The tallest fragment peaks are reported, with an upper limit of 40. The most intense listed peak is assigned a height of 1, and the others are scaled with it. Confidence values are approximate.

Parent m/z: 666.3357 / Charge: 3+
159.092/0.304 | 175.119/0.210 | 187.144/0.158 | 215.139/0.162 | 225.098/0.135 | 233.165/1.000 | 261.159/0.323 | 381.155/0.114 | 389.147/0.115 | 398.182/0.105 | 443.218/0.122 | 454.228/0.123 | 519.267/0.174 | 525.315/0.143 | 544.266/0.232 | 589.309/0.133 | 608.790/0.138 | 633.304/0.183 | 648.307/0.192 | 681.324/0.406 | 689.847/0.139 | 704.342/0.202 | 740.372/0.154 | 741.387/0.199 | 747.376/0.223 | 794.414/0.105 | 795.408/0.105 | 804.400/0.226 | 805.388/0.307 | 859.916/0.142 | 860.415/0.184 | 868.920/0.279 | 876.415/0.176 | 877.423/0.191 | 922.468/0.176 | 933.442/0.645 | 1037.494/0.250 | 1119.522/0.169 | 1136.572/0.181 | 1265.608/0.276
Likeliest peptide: FLEGATIEVDQIHTHMR, probability 0.99
Chemical formula: C87H137N25O27S
Share of listed intensity explained: 56%
Precursor neutral mass: 1995.985 Da
Marked peaks: {"175.119": "y1", "443.218": "y3", "544.266": "y4", "681.324": "y5", "794.414": "y6", "922.468": "y7", "1037.494": "y8", "1136.572": "y9", "1265.608": "y10", "633.304": "y10++", "689.847": "y11++", "740.372": "y12++", "804.400": "y14++", "868.920": "y15++", "261.159": "b2", "859.916": "y15-H2O++", "860.415": "y15-NH3++", "233.165": "a2", "187.144": "internal-TI-CO", "215.139": "internal-TI"}

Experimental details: The analysed material came from Homo sapiens. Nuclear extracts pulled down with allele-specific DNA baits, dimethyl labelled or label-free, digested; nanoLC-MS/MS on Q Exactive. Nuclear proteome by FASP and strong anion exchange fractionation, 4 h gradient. Experimental condition: strain: LoVo. The peptides come from proteins digested with trypsin. Fragmentation used: HCD.